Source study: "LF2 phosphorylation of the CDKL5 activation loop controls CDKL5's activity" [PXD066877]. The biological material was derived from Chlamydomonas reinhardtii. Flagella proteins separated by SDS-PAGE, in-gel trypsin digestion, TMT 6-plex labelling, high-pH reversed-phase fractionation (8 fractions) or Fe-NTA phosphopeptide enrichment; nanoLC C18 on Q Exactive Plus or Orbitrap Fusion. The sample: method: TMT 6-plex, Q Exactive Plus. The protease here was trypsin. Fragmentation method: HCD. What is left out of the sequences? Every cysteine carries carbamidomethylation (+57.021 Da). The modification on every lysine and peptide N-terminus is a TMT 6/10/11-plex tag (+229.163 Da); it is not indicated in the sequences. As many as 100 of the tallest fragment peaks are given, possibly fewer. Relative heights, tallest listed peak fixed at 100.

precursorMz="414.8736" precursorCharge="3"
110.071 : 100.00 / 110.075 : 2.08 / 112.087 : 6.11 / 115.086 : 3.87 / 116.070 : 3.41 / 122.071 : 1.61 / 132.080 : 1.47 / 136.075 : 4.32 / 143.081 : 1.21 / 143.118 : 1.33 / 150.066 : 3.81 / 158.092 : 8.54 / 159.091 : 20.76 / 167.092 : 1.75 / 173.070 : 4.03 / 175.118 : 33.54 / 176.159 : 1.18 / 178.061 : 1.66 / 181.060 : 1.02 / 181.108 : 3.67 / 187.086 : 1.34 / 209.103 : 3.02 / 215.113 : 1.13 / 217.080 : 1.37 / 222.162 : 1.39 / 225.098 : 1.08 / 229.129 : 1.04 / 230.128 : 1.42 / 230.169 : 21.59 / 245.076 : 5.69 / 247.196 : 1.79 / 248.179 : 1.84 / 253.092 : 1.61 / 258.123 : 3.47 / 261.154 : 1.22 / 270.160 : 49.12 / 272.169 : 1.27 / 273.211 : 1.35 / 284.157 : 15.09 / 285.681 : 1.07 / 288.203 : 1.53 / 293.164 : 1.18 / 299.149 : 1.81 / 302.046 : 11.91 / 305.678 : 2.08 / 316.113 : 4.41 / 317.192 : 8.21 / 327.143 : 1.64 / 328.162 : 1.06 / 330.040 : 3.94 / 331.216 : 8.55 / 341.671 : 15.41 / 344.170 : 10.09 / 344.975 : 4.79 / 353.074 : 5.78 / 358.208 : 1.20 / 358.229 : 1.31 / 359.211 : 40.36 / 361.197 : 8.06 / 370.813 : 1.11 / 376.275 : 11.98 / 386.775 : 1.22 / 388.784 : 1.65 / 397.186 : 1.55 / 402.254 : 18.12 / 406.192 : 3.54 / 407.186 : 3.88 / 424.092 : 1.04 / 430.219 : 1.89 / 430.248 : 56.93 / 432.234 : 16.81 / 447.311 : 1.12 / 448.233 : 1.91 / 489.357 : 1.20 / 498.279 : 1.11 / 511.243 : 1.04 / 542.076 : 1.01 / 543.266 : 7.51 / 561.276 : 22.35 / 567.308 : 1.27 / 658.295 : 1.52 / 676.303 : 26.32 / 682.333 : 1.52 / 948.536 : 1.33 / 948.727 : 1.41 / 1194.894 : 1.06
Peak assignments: 175.118: y1+ +R | 361.197: y2+ +W | 432.234: y3+ +A | 561.276: y4+ +E | 676.303: y5+ +D | 407.186: y6++ +H | 359.211: b1+ +E | 430.248: b2+ +A | 567.308: b3+ +H | 284.157: b3++ | 682.333: b4+ +D | 341.671: b4++ | 406.192: b5++ +E | 158.092: y1-NH3+ | 344.170: y2-NH3+ | 543.266: y4-H2O+ | 658.295: y5-H2O+ | 397.186: b5-H2O++ | 331.216: a1+ | 402.254: a2+ | 181.108: internal-AH-CO | 209.103: internal-AH | 217.080: internal-DE-CO | 225.098: internal-HD-CO | 230.128: internal-AW-CO | 245.076: internal-DE | 253.092: internal-HD | 258.123: internal-AW | 316.113: internal-DEA | 110.071: immonium H | 112.087: immonium R-NH3 | 159.091: immonium W | 230.169: tag ion
Proposed sequence: EAHDEAWR
Chance of being right: 99%
Modifications: only the fixed ones
Precursor error: -0.2 ppm
Bond coverage: 7 of 7
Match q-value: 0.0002